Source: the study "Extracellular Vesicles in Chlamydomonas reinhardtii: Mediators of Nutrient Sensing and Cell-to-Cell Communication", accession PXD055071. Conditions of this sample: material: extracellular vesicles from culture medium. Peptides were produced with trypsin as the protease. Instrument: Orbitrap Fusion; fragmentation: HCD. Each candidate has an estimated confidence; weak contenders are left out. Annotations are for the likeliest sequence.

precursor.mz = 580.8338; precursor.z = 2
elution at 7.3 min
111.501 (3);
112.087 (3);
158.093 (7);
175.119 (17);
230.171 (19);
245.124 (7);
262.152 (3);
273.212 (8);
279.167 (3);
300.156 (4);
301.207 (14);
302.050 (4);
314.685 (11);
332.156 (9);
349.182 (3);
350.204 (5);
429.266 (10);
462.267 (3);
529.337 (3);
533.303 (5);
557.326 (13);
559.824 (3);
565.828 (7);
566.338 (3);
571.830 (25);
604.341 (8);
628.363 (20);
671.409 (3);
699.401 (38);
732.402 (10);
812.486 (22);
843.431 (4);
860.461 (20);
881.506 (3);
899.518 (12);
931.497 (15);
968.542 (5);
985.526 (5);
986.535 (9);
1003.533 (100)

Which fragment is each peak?
Imm-R-NH3 (112.087); y1-NH3 (158.093); y1 (175.119); tag ion (230.171); y2-NH3 (245.124); y2 (262.152); a1 (273.212); b1 (301.207); y3-NH3 (332.156); y3 (349.182); b2 (429.266); y4 (462.267); y5 (533.303); b3 (557.326); prec-H2O²⁺ (571.830); y6 (604.341); b4 (628.363); a5 (671.409); b5 (699.401); y7 (732.402); b6 (812.486); y8-NH3 (843.431); y8 (860.461); b7-H2O (881.506); b7 (899.518); b8-H2O (968.542)

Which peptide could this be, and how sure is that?
[+229.1629]-AQQAALSSR, probability 99%

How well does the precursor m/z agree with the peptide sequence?
Computed m/z 580.8329, giving +1.6 ppm error.

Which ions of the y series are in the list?
y1, y2, y3, y4, y5, y6, y7 and y8.

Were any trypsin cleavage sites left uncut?
No site was missed.

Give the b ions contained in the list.
b1, b2, b3, b4, b5, b6 and b7.